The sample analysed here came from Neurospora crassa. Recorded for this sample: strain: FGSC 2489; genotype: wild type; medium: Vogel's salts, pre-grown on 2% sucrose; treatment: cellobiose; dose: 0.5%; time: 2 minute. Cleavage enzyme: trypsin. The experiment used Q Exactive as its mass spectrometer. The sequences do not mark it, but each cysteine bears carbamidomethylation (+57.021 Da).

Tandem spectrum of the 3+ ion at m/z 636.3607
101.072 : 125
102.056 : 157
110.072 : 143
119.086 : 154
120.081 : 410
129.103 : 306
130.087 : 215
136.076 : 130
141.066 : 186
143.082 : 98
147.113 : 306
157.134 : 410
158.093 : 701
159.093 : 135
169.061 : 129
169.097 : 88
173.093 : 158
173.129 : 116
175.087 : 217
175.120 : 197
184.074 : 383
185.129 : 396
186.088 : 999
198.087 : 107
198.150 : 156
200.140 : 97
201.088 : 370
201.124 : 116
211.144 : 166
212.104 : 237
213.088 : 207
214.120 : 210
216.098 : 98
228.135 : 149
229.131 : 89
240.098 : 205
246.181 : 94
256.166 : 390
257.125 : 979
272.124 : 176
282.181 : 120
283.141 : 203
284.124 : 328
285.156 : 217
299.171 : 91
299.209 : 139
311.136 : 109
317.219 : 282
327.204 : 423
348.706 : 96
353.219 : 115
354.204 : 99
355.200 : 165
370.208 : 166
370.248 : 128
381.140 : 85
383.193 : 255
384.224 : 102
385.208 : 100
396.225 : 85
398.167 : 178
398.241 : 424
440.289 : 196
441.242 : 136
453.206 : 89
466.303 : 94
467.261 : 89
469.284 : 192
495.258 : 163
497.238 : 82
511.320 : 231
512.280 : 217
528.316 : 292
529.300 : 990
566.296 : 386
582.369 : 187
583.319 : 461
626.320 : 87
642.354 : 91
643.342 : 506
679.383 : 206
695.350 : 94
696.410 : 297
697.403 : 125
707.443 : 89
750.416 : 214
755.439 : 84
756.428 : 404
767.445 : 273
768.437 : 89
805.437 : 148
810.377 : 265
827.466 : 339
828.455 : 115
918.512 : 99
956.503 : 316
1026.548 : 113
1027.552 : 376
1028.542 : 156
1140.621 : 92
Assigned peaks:
102.056,imm(E)
129.103,y1-H2O+
130.087,y1-NH3+
143.082,int. AA
147.113,y1+
157.134,int. AI-CO
158.093,a2+
169.061,b2-NH3+
173.093,int. AE-CO
185.129,int. AI
186.088,b2+
200.140,int. IN-CO
201.088,int. AE
212.104,int. NP
213.088,int. PN(+0.98)
214.120,int. AAA
228.135,int. IN
229.131,a3+
240.098,b3-NH3+
246.181,y2+
256.166,int. AAI
257.125,b3+
272.124,int. AEA
284.124,int. PN(+0.98)A
299.171,int. AIN
299.209,y3-H2O+
317.219,y3+
327.204,int. AAIA
370.208,b4+
383.193,int. PN(+0.98)AV
385.208,int. AIAE
396.225,int. AINP
398.167,int. NPN(+0.98)A
441.242,b5+
495.258,b6-NH3+
512.280,b6+
529.300,y5+
566.296,b7-NH3+
583.319,b7+
626.320,y6-NH3+
643.342,y6+
679.383,b8-NH3+
696.410,b8+
750.416,b9-NH3+
756.428,y7+
767.445,b9+
827.466,y8+
956.503,y9+
1027.552,y10+
1140.621,y11+
Call: NAAIAAALAIAEAINPN(+0.98)AVK, fairly confident; alternatively NAAIAAALAIAEAIN(+0.98)PNAVK, doubtful
Chemical formula: C84H143N23O27
Mass error: +4.1 ppm
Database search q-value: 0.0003
From protein: Elongation factor 3 (NCU07922, Q7S9Z6)
Protein's organism: Neurospora crassa
Neutral mass: 1906.060 Da
Stretches of unproven order: N1-A2, P16-N17